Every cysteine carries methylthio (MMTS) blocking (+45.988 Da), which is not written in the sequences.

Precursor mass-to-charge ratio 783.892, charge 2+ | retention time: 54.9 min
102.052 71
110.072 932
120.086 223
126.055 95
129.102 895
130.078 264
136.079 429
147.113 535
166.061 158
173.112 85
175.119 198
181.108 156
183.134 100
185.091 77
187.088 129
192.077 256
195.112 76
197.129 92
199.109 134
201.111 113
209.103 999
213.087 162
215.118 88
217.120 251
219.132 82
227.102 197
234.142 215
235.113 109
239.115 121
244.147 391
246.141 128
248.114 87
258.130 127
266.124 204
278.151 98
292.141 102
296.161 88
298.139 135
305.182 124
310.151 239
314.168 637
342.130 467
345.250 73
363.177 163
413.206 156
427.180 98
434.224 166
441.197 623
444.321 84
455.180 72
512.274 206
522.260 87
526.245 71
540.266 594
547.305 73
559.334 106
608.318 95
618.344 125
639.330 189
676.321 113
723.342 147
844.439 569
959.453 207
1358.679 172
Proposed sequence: AHTANIDPEAIEASK, 99%
Modified residues: none
Molecular formula: C66H107N19O25
Theoretical neutral mass: 1565.7686 Da
Matched intensity: 55%
Cleavages seen: 10 of 14
Precursor neutral mass: 1565.769 Da
Order not fixed by the main ion series: A1-H2, A4-I6, P8-E9
Fragment annotation:
209.103  b2
110.072  immonium H
129.102  y1-H2O
314.168  internal EAI
540.266  internal PEAIE
844.439  y8
147.113  y1
342.130  internal DPE
217.120  y2-NH3
310.151  b3
234.142  y2
1358.679  y13
434.224  y4
363.177  b4-H2O
181.108  a2
723.342  b7
298.139  internal PEA
618.344  y6
305.182  y3
292.141  b3-H2O
608.318  b6
296.161  internal EAI-H2O
547.305  y5

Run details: organism=Campylobacter jejuni subsp. jejuni 81116. Recorded for this sample: strain: 81116; genome: CP000814; material: cells; extract: periplasmic proteins (osmotic shock, TCA precipitation); medium: BHI with 5% fetal bovine serum; time: 16-18 h; setting: microaerobic, 37 °C. Proteins were proteolysed with trypsin. MS used: Q Exactive.